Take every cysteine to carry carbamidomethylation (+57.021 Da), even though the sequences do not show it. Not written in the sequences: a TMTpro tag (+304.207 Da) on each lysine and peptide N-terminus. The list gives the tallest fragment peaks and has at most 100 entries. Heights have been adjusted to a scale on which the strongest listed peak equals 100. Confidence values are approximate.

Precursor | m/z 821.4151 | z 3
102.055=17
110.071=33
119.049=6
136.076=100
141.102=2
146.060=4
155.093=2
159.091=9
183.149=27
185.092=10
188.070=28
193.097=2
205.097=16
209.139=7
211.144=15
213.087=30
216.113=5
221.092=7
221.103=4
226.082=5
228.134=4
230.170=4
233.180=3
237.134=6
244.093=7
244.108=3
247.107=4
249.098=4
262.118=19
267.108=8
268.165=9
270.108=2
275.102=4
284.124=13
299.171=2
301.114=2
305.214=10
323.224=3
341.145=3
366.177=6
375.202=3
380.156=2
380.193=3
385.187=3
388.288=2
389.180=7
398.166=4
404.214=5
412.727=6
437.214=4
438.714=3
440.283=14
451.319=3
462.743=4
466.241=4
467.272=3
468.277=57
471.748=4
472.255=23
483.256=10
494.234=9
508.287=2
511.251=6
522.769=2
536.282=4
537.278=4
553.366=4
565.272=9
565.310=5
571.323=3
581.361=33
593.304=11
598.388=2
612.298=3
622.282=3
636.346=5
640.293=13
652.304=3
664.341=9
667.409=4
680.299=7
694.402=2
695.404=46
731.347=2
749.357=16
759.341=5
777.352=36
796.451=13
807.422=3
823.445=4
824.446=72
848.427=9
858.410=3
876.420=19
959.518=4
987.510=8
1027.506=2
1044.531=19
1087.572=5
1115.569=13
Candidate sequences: {"YLNEYGAPDAGGLEHVPLGW": "almost certain, 99%"}
Elemental formula: C108[13C]7H165N25[15N]2O33 | Precursor error: -0.2 ppm | Intensity explained: 70% | Backbone bonds with an ion: 12 of 19 | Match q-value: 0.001 | Protein's organism: Homo sapiens | Measured neutral mass: 2461.223 Da | Cleavage: one end was not made by the enzyme
Peak labels: 102.06 [imm(E)] | 110.07 [imm(H)] | 136.08 [imm(Y)] | 159.09 [imm(W)] | 183.15 [PL-CO internal] | 185.09 [PD-CO internal] | 193.10 [YG-CO internal] | 205.10 [y1] | 209.14 [HV-CO internal] | 211.14 [PL internal] | 213.09 [PD internal] | 221.09 [YG internal] | 226.08 [NE-H2O internal] | 228.13 [LN internal] | 237.13 [HV internal] | 244.09 [NE internal] | 244.11 [y2-H2O] | 249.10 [EH-H2O internal] | 262.12 [y2] | 267.11 [EH internal] | 268.17 [PLG internal] | 284.12 [APD internal] | 299.17 [AGGL internal] | 301.11 [DAGG internal] | 305.21 [whole tag] | 341.15 [GAPD internal] | 366.18 [EHV internal] | 375.20 [y3] | 380.19 [LEH internal] | 389.18 [YGAP internal] | 398.17 [PDAGG internal] | 437.21 [GLEH internal] | 440.28 [a1] | 468.28 [b1] | 472.26 [y4] | 511.25 [PDAGGL internal] | 553.37 [a2] | 571.32 [y5] | 581.36 [b2] | 667.41 [a3] | 695.40 [b3] | 796.45 [a4] | 807.42 [b4-NH3] | 824.45 [b4] | 959.52 [a5] | 987.51 [b5] | 1027.51 [b6-NH3] | 1044.53 [b6] | 1087.57 [a7] | 1115.57 [b7]

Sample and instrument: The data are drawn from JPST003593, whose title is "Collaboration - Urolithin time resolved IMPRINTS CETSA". The biological material was derived from Homo sapiens. Conditions of this sample: strain: HEK293; material: cells; fraction: 8. The peptides result from digestion with trypsin. Precursors were fragmented using HCD; instrument: Q Exactive.